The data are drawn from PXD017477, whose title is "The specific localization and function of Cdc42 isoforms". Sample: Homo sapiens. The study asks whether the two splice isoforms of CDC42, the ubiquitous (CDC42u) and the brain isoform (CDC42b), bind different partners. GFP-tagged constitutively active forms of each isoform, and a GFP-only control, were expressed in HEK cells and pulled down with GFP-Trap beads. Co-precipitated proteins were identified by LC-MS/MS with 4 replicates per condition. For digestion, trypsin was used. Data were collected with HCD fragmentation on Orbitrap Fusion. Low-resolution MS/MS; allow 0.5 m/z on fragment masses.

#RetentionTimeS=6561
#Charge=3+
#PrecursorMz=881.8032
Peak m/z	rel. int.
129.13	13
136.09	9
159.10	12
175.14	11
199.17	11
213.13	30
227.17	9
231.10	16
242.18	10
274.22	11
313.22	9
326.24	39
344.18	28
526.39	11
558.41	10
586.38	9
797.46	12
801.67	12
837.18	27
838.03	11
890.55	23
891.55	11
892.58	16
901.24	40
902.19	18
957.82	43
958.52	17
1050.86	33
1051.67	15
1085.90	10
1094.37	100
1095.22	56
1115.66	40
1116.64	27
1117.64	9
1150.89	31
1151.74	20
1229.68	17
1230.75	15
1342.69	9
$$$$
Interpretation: ETLISWLQAQMLNPQPEKTFIR (prob. 99%)
PTMs: none
Formula: C120H191N31O34S
Share of listed intensity explained: 69%
Protein's organism: Homo sapiens
Measured neutral mass: 2642.388 Da
Order not fixed by the main ion series: E1-T2, Q10-M11, P14-Q15, P16-I21
Ions assigned: 1094.37 y18++, 957.82 y16++, 901.24 y15++, 1115.66 y9, 326.24 b3-H2O, 1050.86 y17++, 1150.89 y19++, 213.13 b2-H2O, 344.18 b3, 1116.64 y9 isotope, 837.18 y14++, 890.55 y7, 1229.68 y10, 231.10 b2, 1230.75 y10 isotope, 159.10 immonium W, 801.67 y13++, 526.39 b5-H2O, 891.55 y7 isotope, 175.14 y1, 558.41 y9++ or y14+++, 1342.69 y11